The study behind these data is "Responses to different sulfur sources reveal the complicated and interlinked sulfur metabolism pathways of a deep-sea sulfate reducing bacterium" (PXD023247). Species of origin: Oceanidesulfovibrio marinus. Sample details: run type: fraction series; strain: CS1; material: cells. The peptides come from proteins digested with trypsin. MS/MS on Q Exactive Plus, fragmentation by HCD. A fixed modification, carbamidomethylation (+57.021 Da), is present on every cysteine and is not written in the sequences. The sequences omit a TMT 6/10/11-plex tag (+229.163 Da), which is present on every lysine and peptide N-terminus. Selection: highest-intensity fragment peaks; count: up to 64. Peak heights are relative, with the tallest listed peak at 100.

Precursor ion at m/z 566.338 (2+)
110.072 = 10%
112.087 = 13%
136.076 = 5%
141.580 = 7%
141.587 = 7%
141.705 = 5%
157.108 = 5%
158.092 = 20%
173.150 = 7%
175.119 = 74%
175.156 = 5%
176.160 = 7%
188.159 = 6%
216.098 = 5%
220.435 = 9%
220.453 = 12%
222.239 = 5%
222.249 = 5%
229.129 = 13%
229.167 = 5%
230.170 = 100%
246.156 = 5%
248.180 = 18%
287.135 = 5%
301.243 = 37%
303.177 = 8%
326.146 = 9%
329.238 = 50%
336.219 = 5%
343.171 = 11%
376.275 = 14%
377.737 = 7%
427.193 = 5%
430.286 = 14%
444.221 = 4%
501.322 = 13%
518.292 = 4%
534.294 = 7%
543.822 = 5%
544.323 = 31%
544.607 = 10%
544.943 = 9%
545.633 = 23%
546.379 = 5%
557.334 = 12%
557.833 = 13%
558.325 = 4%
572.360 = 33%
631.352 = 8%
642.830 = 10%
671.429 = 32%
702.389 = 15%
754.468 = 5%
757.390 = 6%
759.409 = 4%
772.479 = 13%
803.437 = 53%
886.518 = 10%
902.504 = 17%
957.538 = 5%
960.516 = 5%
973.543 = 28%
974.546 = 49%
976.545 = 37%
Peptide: VTAAVTNAR
Confidence in the match: 99%
PTMs: only the fixed ones; Theoretical neutral mass: 1130.6611 Da; Precursor neutral mass: 1130.661 Da; Order not shown by the fragments: none
Fragment matches: tag ion at 230.17; y1 at 175.12; y8 at 803.44; b1 at 329.24; a1 at 301.24; b4 at 572.36; b5 at 671.43; y1-17 at 158.09; y7 at 702.39; b2 at 430.29; b6 at 772.48; precursor-18(2+) M+1 at 557.83; b3 at 501.32; R-17 immonium at 112.09; y2-17 at 229.13; precursor-18(2+) at 557.33; y3-17 at 343.17; b7 at 886.52; y6 at 631.35; y1-18 at 157.11; int TNA at 287.14; y2 at 246.16; int TN at 216.10; b6-18 at 754.47; y4-17 at 444.22